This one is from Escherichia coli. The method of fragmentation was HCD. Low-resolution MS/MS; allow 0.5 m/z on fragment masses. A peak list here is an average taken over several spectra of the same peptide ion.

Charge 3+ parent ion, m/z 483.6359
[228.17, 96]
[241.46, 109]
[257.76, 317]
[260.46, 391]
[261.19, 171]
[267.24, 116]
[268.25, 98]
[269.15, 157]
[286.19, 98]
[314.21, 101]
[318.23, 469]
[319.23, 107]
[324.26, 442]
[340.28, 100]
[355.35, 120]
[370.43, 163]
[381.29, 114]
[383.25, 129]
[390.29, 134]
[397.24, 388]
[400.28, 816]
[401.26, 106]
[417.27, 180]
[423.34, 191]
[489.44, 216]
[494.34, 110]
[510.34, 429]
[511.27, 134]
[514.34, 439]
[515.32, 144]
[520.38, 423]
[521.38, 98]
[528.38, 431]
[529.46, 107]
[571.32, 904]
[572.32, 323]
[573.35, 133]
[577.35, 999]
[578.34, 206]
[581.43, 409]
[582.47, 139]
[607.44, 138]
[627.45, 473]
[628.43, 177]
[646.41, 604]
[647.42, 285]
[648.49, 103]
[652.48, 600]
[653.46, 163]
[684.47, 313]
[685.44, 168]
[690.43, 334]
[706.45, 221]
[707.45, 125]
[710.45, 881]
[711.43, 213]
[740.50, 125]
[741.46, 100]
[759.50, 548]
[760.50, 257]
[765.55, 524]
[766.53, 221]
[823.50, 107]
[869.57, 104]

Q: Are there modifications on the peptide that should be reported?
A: Yes. Modification(s): a heavy SILAC label on L7.

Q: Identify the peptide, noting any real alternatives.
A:
1. KQILYLL(+6)GPVGGGK - 0.99

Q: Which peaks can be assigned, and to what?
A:
  261.19 y3
  318.23 y4
  417.27 y5
  514.34 y6
  257.76 y6++
  571.32 y7
  286.19 y7++
  690.43 y8
  646.41 b5
  759.50 b6
  515.32 y6 iso1
  572.32 y7 iso1
  647.42 b5 iso1
  760.50 b6 iso1

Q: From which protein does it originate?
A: Serine/threonine kinase YeaG (yeaG, P0ACY3), residues 103 to 116.